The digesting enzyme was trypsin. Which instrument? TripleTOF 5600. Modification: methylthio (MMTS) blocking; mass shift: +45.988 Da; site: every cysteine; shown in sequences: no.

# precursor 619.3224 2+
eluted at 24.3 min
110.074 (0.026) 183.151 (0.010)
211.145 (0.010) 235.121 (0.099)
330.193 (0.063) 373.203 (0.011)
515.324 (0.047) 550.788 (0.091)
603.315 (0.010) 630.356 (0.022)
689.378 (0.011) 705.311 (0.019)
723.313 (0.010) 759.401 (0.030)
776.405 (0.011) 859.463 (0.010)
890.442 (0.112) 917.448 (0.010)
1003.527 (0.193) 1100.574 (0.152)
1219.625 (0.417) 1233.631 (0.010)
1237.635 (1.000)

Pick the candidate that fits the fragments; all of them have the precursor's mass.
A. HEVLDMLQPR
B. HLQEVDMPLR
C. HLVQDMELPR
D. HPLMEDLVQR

Select D (HPLMEDLVQR).

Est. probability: 99%
Labelled peaks: y(4) at 515.324, y(5) at 630.356, y(6) at 759.401, y(7) at 890.442, y(8) at 1003.527, y(9) at 1100.574, y(9)²⁺ at 550.788, b(2) at 235.121, b(6) at 723.313, b(3)-H2O at 330.193, b(6)-H2O at 705.311, b(8)-H2O at 917.448, parent at 1237.635, H immonium at 110.074